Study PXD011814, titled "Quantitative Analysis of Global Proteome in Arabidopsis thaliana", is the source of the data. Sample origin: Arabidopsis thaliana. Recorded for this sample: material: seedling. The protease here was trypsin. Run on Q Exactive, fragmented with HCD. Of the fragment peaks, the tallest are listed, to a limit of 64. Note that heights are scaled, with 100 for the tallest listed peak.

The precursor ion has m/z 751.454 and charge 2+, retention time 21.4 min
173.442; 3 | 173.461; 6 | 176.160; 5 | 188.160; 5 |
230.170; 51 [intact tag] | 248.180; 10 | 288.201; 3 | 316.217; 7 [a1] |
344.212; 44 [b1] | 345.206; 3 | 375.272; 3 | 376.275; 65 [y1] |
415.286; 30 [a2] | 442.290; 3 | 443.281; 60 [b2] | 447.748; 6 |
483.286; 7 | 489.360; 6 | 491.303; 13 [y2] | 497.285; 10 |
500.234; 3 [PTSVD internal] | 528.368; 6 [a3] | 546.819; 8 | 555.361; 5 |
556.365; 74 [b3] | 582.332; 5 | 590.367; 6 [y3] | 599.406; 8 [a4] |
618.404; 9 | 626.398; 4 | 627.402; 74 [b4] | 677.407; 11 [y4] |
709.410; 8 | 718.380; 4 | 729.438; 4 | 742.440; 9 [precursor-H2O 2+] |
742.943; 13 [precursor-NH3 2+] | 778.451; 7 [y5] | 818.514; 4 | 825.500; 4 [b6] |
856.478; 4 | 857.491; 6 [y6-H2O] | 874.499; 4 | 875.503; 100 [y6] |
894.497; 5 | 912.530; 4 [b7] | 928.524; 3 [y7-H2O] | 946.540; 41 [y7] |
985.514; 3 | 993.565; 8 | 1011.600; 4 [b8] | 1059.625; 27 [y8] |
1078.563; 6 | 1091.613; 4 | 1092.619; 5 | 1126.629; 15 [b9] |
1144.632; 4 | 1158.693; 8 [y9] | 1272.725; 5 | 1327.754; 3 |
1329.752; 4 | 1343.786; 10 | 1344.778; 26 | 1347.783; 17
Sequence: [+229.1629]-NVLAPTSVDK[+229.1629]
Confidence: very high, 99%
Elemental formula: C61[13C]8H118N14[15N]2O20
Monoisotopic mass: 1500.8917 Da
Matched intensity: 75%
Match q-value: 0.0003
Measured neutral mass: 1500.893 Da